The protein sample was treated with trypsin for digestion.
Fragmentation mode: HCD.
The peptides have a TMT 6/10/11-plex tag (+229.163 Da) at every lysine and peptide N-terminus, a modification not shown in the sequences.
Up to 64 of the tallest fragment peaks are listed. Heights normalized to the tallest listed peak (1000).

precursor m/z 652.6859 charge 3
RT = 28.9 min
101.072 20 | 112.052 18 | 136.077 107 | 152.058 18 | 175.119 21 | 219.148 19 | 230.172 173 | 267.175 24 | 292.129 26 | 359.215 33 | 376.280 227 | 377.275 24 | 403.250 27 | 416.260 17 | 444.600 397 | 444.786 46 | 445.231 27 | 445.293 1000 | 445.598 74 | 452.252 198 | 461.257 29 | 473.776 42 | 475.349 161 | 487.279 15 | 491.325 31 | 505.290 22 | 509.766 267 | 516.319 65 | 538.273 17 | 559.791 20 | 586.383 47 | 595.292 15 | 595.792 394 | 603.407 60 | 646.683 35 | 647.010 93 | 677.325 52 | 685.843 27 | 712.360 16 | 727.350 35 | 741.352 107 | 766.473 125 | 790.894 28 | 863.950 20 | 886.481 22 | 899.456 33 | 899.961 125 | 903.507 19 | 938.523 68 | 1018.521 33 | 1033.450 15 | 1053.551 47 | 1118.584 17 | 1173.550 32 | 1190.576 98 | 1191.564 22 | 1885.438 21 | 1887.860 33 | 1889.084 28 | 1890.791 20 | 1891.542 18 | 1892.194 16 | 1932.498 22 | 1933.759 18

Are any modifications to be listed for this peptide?
No modification to report.

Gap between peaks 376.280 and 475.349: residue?
Gap 99.069: valine (V), residue mass 99.068.

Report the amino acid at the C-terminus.
Lysine (K)

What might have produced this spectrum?
#1 FRPGTDDGDYQVK (near certain)

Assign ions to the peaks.
376.280	y1
475.349	y2
603.407	y3
766.473	y4
938.523	y6
1053.551	y7
712.360	y11++
267.175	b2++
452.252	b6++
1018.521	b7
509.766	b7++
538.273	b8++
1190.576	b9
595.792	b9++
677.325	b10++
741.352	b11++
790.894	b12++
586.383	y3-NH3
461.257	y6-NH3++
516.319	b2-NH3
1173.550	b9-NH3
646.683	parent-H2O+++
647.010	parent-NH3+++
292.129	internal YQ
101.072	Imm-Q
136.077	Imm-Y
230.172	cleaved tag